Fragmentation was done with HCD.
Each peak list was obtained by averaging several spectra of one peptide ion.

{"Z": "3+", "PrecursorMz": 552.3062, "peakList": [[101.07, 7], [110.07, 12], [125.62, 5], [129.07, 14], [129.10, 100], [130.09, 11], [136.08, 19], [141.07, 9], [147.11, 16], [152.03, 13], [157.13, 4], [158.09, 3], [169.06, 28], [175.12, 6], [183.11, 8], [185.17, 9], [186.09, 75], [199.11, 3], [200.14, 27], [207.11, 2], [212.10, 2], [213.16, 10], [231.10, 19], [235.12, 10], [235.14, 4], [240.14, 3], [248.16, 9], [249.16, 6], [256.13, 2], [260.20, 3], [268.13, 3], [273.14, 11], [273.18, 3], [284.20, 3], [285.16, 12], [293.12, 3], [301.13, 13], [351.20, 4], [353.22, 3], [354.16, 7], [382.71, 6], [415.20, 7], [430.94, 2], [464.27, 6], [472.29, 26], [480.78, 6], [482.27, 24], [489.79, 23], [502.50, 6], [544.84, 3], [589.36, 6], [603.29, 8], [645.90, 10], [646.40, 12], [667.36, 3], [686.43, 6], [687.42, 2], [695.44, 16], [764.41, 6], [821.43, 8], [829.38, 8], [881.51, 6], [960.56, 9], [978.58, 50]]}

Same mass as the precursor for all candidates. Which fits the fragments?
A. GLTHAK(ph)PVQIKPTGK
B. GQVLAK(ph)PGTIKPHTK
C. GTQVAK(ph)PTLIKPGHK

Answer: B, GQVLAK(ph)PGTIKPHTK. Matches among the b and y ions: 1 for A, 7 for B and 1 for C.

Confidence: firm
Peaks accounted for:
y1: 147.11
y2: 248.16
y4: 482.27
y9: 978.58
y9^2: 489.79
b2: 186.09
b3: 285.16
y1-18: 129.10
y1-17: 130.09
y4-18: 464.27
y9-18: 960.56
y9-18^2: 480.78
b2-17: 169.06
b3-17: 268.13
a2: 158.09
internal PGT: 256.13
internal VLA: 284.20
immonium Q: 101.07
immonium H: 110.07